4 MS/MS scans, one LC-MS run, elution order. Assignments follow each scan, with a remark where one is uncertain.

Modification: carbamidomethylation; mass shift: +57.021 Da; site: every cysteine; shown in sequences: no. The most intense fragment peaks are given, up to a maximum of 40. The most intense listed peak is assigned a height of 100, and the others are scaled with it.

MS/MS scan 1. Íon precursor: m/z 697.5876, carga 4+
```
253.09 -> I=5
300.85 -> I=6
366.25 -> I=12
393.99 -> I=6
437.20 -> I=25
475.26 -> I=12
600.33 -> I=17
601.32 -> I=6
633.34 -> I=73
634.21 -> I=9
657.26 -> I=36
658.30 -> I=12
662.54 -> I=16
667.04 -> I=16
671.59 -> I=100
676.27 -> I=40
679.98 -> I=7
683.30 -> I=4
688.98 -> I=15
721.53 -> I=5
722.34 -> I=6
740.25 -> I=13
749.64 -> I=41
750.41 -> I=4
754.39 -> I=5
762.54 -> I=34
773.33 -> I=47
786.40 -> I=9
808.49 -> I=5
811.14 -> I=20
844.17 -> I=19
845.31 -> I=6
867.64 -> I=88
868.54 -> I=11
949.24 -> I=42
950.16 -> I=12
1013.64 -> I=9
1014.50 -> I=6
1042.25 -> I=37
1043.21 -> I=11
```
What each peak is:
y(7): 786.40
y(7)^2+: 393.99
y(13)^2+: 679.98
b(7): 657.26
b(9)^2+ +SQ: 437.20
b(14)^2+: 671.59
y(20)-H2O^2+: 1013.64
b(22)-H2O^2+: 1042.25
y(5) or b(6): 600.33
b(7) isotope: 658.30
Proposed sequence: KDVEAGGSQSQTPGSTASSEPVSPVQEK
Match probability: 0.90
Molecular formula: C114H187N33O48
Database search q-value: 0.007
Protein match: Rho GTPase activating protein 32 (Arhgap32, A0ABK0LN08)
Residues: 859-886
Organism: Rattus norvegicus
Residues whose order the peaks leave open: K1-G7, S8-Q9, S10-G14, T16-P21, V22-K28

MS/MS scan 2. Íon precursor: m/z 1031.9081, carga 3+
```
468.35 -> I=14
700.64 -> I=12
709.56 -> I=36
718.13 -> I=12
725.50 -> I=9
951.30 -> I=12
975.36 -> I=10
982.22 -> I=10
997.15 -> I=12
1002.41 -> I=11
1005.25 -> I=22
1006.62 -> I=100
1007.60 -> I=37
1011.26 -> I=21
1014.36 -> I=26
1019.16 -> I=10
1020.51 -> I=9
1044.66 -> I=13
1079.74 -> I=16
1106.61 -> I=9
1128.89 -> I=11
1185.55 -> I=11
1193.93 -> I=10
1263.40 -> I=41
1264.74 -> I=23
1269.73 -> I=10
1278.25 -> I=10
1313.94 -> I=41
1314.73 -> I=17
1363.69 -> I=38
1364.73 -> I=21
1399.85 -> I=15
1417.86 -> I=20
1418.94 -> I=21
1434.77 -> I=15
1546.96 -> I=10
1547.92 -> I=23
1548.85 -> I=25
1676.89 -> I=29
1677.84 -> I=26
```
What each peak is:
y(4): 468.35
y(7) +GVT: 725.50
y(10) +PAL: 1006.62
y(15): 1417.86
y(15)^2+: 709.56
y(16) +E: 1546.96
y(26)^2+: 1278.25
b(13): 1264.74
b(14) +V: 1363.69
b(15) +A: 1434.77
b(15)^2+: 718.13
b(16) +I: 1547.92
b(17) +E: 1676.89
b(22)^2+: 1044.66
b(24)^2+ +PA: 1128.89
b(25)^2+ +L: 1185.55
b(27)^2+ +GV: 1263.40
b(28)^2+ +T: 1313.94
y(15)-H2O: 1399.85
y(10) isotope: 1007.60
b(14) isotope: 1364.73
y(15) isotope: 1418.94
b(16) isotope: 1548.85
b(17) isotope: 1677.84
Proposed sequence: VEGGPVPLESSVLVAIEPAGSVPALGVTPPVR
Match probability: 0.90
Molecular formula: C140H233N35O43
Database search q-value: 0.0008
Protein match: Heparan sulfate proteoglycan 2 (Hspg2, F1LTJ5)
Residues: 2425-2456
Organism: Rattus norvegicus
Residues whose order the peaks leave open: V1-V6, P7-L13, P18-V22, P23-A24, G26-V27, P29-R32

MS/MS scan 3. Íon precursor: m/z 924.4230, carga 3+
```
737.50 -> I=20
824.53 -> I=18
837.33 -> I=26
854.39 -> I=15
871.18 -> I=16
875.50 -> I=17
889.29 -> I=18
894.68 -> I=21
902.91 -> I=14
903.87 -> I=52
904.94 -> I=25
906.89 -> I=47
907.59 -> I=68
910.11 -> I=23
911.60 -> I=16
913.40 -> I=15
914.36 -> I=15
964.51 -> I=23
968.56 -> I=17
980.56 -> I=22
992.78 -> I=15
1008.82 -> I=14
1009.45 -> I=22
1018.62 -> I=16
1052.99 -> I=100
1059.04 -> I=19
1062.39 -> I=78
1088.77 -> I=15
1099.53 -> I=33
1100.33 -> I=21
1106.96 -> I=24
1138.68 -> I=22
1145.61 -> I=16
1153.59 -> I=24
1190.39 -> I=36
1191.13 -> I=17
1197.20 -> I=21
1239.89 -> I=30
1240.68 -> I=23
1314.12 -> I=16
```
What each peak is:
y(6): 737.50
y(7) +S: 824.53
y(9) +FQ: 1099.53
y(18)^2+: 1052.99
b(21)^2+: 1190.39
b(22)^2+ +V: 1239.89
Proposed sequence: FDCSSAPGICSDLYVFQSCLAVFK
Match probability: 0.60
Alternatives: something else - 0.40

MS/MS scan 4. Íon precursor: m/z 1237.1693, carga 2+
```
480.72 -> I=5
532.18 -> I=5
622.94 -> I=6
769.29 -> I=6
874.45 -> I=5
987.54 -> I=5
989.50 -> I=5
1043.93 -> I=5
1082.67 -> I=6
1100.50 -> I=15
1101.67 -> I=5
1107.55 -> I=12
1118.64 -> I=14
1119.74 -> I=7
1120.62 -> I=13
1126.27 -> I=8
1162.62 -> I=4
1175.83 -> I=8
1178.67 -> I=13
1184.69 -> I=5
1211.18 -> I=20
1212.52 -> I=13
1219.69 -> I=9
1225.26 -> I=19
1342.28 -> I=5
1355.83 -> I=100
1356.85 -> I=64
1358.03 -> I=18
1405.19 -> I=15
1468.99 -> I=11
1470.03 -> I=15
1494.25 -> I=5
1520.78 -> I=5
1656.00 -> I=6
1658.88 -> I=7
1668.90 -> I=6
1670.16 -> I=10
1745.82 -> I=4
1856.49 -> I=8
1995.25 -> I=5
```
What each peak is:
y(13): 1355.83
y(14) +L: 1468.99
y(16) +SL: 1668.90
b(10): 1118.64
b(8)-H2O: 874.45
b(9)-H2O: 987.54
b(10)-H2O: 1100.50
y(21)-H2O^2+ or y(21)-NH3^2+: 1120.62
b(10) isotope: 1119.74
y(13) isotope: 1356.85
Proposed sequence: ESLQM(ox)SLSLLPPDALVGLITFGR
Match probability: 0.60
Alternatives: something else - 0.40

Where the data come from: Organism of origin: Rattus norvegicus. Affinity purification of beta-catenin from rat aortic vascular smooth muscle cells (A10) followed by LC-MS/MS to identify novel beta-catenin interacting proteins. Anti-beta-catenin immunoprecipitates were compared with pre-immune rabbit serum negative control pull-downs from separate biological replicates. NP-40 lysates immunoprecipitated with anti-beta-catenin or rabbit serum on agarose beads, ammonium hydroxide elution, DTT/iodoacetamide, trypsin digestion; nanoLC C18 60 min gradient, Orbitrap Elite, CID MS/MS in ion trap. Recorded for this sample: strain: A10 (ATCC CRL-1476); material: aortic vascular smooth muscle cells; medium: high glucose DMEM with 10% fetal bovine serum; treatment: rabbit serum control pull-down; extract: immunoprecipitate eluate. Protease: trypsin. Run on LTQ Orbitrap Elite, fragmented with CID. Expect fragment mass errors of up to 0.5 m/z.